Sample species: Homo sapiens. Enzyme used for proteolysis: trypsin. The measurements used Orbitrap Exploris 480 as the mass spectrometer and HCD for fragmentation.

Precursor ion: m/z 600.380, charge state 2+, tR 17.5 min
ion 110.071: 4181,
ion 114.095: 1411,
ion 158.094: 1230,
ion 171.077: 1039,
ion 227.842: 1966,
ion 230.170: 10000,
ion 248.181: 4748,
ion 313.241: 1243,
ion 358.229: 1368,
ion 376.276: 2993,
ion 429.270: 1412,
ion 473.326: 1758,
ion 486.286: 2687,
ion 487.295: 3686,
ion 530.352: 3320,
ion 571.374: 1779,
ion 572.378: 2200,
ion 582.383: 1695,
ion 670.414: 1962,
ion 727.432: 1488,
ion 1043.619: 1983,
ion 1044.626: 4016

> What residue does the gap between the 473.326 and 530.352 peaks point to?
The interval measures 57.026 and matches glycine (G), residue mass 57.021.

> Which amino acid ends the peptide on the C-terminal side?
K, lysine.

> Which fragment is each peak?
376.276,y1
473.326,y2
530.352,y3
358.229,b2
429.270,b3
486.286,b4
670.414,b6
727.432,b7
230.170,intact tag

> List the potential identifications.
[TMT6plex]-GAAGIAGPK[TMT6plex] [0.99]

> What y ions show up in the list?
y1, y2 and y3.